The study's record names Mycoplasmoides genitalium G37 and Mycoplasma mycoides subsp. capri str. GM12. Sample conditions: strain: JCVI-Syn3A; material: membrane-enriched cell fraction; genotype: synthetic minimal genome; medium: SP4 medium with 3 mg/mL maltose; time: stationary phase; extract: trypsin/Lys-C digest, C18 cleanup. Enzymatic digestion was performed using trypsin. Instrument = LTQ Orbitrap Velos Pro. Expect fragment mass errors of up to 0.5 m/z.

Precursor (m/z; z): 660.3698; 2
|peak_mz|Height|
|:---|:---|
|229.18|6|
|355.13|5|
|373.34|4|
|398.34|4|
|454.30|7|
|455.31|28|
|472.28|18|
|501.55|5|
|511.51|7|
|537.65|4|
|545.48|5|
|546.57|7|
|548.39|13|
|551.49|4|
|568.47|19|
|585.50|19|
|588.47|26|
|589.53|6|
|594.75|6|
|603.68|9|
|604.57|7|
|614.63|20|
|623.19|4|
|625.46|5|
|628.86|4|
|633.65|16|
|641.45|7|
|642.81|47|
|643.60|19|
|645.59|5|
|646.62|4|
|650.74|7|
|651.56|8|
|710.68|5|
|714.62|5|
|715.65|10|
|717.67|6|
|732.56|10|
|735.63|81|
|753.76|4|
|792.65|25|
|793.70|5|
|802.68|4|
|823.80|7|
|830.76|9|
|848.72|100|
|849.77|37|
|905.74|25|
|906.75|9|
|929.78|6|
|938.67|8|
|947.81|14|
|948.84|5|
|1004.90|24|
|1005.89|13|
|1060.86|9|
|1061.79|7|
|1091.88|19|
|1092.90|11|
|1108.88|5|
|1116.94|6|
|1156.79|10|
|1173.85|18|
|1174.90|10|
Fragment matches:
501.55,y4
588.47,y5 +S
735.63,y6 +F
848.72,y7 +I
947.81,y8 +V
1004.90,y9 +G
1091.88,y10 +S
546.57,y10^2
603.68,y11^2 +N
229.18,b2 +(cam)-GN
373.34,b4 +SG
472.28,b5 +V
585.50,b6 +I
732.56,b7 +F
1060.86,b10 +SQI
1173.85,b11 +I
717.67,y6-H2O
830.76,y7-H2O
929.78,y8-H2O
454.30,b5-H2O
455.31,b5-NH3
568.47,b6-NH3
714.62,b7-H2O
802.68,b8-NH3
1156.79,b11-NH3
651.56,parent-H2O^2
589.53,y5 13C
849.77,y7 13C
948.84,y8 13C
1005.89,y9 13C
1061.79,b10 13C
1092.90,y10 13C
1174.90,b11 13C
Leading candidate: (cam)-GNSGVIFSQIIK (more likely than not)
Neutral mass: 1318.725 Da